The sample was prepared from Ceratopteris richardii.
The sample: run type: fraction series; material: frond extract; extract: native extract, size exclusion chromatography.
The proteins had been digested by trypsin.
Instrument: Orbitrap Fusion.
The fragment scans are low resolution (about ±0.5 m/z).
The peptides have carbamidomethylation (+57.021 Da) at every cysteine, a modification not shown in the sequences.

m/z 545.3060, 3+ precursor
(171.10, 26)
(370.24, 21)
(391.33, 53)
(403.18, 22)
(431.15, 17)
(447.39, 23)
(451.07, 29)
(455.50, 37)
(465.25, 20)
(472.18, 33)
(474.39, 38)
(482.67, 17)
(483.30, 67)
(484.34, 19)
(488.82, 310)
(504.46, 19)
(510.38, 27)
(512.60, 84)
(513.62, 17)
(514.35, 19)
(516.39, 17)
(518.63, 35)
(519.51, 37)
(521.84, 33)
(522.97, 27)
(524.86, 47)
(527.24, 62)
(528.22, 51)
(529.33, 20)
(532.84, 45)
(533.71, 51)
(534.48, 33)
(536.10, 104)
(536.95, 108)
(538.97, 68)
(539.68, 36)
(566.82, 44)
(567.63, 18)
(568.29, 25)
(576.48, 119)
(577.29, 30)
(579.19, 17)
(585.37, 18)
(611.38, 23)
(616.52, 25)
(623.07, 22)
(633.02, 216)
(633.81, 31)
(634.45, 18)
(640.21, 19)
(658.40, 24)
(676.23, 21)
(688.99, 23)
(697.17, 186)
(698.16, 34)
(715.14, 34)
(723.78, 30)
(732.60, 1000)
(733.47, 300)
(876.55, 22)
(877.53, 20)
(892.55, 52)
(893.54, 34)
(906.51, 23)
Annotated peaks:
* 403.18 = y3 +VER
* 474.39 = y4 +A
* 391.33 = y7^2 +HGL
* 512.60 = y9^2 +LE
* 576.48 = y10^2 +Q
* 633.02 = y11^2 +L
* 697.17 = y12^2 +Q
* 732.60 = y13^2 +A
* 488.82 = y13^3
* 171.10 = b2 +AV
* 370.24 = b4 +AQ
* 483.30 = b5 +L
* 611.38 = b6 +Q
* 616.52 = b12^2
* 484.34 = b5+i
Top hit: AVAQLQLEHGLAVER (confidence 0.99)
Calculated mass: 1632.8948 Da; Precursor mass error: +0.9 ppm; Explained intensity: 54%; Backbone bonds with an ion: 8 of 14; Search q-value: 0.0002; Source protein: 3,4-dihydroxy-2-butanone kinase (KP509_04G100300, A0A8T2UVN3); Position in protein: 285-299; Protein's organism: Ceratopteris richardii; Precursor neutral mass: 1632.896 Da; Residues whose order the peaks leave open: A1-V2, L7-E8, H9-L11, V13-R15